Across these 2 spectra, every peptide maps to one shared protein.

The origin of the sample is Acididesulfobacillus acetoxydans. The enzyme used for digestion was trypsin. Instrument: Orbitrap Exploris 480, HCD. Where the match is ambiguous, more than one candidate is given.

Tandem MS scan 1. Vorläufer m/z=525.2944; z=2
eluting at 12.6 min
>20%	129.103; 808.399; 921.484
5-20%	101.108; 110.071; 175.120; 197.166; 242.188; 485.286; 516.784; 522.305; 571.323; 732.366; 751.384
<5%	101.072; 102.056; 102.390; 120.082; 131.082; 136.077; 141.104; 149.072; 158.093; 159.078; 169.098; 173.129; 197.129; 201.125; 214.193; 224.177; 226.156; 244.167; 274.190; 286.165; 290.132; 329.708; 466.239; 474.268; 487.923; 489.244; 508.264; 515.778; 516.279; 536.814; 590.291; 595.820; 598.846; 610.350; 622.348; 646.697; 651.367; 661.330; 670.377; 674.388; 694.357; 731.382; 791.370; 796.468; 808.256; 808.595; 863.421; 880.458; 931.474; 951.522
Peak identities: y1+ at 175.120; y2+ at 274.190; y4+ at 522.305; y6+ at 694.357; y7+ at 751.384; y8+ at 808.399; y9+ at 921.484; b2+ at 242.188; y1-NH3+ at 158.093; y8-NH3+ at 791.370; b2-H2O+ at 224.177; a1+ at 101.108; a2+ at 214.193; precursor-NH3++ at 516.784; internal TV-CO at 173.129; internal TV at 201.125; immonium F at 120.082
Possible peptides:
#1 KIGGGDFTVR, probability 0.99
Probable second peptide in the scan: WMAATAENR, 2+, precursor 525.25. Ions: y4+ at 489.244; y5+ at 590.291; y6+ at 661.330; y7+ at 732.366

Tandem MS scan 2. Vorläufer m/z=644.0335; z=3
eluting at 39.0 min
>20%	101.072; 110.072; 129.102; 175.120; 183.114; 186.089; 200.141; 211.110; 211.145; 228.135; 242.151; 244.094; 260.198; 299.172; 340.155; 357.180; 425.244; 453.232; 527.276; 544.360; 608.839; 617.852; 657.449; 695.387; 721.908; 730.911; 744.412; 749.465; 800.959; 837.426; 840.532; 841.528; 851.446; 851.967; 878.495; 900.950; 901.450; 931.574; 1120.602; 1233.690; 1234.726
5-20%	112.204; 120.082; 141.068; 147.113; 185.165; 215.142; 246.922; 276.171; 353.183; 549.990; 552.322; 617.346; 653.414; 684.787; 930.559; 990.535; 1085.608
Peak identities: y2+ at 260.198; y6+ at 749.465; y7+ at 878.495; y9+ at 1120.602; y10+ at 1233.690; y10++ at 617.346; y12++ at 695.387; y13++ at 730.911; y15++ at 851.967; b2+ at 228.135; b3+ at 357.180; y10-NH3++ at 608.839; y13-H2O++ at 721.908; b2-NH3+ at 211.110; b3-NH3+ at 340.155; b4-NH3+ at 453.232; a2+ at 200.141; internal LAG at 242.151; immonium Q at 101.072; immonium F at 120.082; y10++ 13C at 617.852
Possible peptides:
#1 LNELAGVLNQEVDKFKI, probability 0.99

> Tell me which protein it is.
Methyl-accepting chemotaxis protein (MCP) signalling domain (DEACI_1067, A0A8S0WM98).

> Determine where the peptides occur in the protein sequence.
KIGGGDFTVR (318-327), LNELAGVLNQEVDKFKI (644-660).

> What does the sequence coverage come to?
27 of 660 residues covered (4%).